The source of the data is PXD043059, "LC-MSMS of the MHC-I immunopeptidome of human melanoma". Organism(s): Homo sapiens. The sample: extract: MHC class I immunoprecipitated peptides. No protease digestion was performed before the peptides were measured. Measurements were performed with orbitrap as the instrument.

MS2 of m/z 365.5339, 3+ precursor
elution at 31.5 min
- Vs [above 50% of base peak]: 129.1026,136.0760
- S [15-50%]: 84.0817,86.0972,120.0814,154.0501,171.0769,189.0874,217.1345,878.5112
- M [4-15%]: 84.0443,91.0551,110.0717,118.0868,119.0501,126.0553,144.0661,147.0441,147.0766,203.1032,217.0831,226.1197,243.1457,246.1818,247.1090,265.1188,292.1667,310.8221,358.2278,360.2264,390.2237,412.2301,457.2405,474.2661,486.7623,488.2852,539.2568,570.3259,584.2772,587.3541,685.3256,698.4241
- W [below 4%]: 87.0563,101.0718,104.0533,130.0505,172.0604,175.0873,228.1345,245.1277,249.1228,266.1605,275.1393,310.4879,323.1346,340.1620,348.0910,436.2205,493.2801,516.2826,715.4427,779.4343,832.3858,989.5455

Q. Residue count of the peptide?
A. Its length is 9 residues.

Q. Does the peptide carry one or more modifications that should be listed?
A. None.

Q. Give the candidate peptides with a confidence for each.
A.
- SEYKINNKV (very high)

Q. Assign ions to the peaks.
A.
| m/z | ion |
|---|---|
| 84.0443 | imm(E-H2O) |
| 84.0817 | imm(K-NH3) |
| 86.0972 | imm(L/I) |
| 87.0563 | imm(N) |
| 118.0868 | y1 |
| 136.0760 | imm(Y) |
| 189.0874 | a2 |
| 217.0831 | b2 |
| 228.1345 | internal IN |
| 243.1457 | internal NK |
| 246.1818 | y2 |
| 292.1667 | internal YK |
| 358.2278 | y6++ |
| 360.2264 | y3 |
| 457.2405 | y4-NH3 |
| 474.2661 | y4 |
| 570.3259 | y5-NH3 |
| 587.3541 | y5 |
| 698.4241 | y6-NH3 |
| 715.4427 | y6 |
| 832.3858 | b7-NH3 |
| 878.5112 | y7 |
| 989.5455 | y8-H2O |